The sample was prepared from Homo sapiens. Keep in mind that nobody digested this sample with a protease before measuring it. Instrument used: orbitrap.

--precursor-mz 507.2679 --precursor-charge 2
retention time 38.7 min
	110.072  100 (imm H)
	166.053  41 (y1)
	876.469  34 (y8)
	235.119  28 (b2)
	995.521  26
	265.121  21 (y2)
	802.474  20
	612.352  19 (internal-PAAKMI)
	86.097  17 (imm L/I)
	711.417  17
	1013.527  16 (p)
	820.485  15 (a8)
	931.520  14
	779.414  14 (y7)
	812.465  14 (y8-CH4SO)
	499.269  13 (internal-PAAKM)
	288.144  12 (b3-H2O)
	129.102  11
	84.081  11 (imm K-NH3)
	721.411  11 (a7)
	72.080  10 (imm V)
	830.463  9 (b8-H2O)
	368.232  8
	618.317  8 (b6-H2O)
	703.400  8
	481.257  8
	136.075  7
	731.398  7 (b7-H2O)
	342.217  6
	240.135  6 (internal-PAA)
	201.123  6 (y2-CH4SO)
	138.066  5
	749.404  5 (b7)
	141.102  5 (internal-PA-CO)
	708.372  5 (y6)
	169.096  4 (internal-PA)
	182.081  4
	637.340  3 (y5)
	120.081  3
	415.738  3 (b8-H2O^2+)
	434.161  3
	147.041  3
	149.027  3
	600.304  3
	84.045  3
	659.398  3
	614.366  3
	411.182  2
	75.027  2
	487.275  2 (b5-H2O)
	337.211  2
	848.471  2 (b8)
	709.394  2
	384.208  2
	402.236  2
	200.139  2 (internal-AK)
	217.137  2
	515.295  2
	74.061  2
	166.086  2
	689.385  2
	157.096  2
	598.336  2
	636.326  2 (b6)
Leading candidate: HPAAKMIVM(ox)
Chance of being right: 99%
Modified residues: oxidation on M9; Monoisotopic mass: 1012.5198 Da; Precursor error: +1.4 ppm; Matched intensity: 71%; Cleavages seen: 7 of 8; Protein's organism: Homo sapiens; Precursor neutral mass: 1012.521 Da